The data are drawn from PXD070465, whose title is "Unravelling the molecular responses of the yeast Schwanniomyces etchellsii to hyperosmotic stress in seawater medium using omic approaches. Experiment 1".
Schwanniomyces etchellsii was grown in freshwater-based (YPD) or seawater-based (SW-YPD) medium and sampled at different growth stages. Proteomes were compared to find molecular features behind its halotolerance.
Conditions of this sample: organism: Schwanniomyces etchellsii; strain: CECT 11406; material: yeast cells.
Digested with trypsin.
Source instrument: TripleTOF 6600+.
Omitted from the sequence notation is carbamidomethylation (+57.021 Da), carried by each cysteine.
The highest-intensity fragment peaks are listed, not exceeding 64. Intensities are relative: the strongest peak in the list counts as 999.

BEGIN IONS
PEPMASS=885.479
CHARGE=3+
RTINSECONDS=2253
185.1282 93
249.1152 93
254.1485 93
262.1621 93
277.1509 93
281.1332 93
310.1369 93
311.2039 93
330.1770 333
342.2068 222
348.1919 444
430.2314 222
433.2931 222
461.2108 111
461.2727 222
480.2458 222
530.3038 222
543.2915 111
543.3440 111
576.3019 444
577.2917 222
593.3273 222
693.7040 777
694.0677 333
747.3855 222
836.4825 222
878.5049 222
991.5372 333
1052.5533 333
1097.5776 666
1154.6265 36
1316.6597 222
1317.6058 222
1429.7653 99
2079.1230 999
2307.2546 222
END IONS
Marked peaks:
836.4825	y8+
1052.5533	y10+
577.2917	y11++
1316.6597	y12+
1429.7653	y13+
991.5372	y19++
2079.1230	y20+
1097.5776	y21++
2307.2546	y22+
348.1919	b3+
461.2727	b4+
576.3019	b5+
330.1770	b3-H2O+
185.1282	internal-AL
Ranked matches:
#1 FSIIDPPVALATIYTSEGHVLPSAR (90%)
Mods: none; Molecular formula: C122H192N30O36; Calculated monoisotopic mass: 2653.4116 Da; Matched intensity: 54%; Bond coverage: 9 of 24; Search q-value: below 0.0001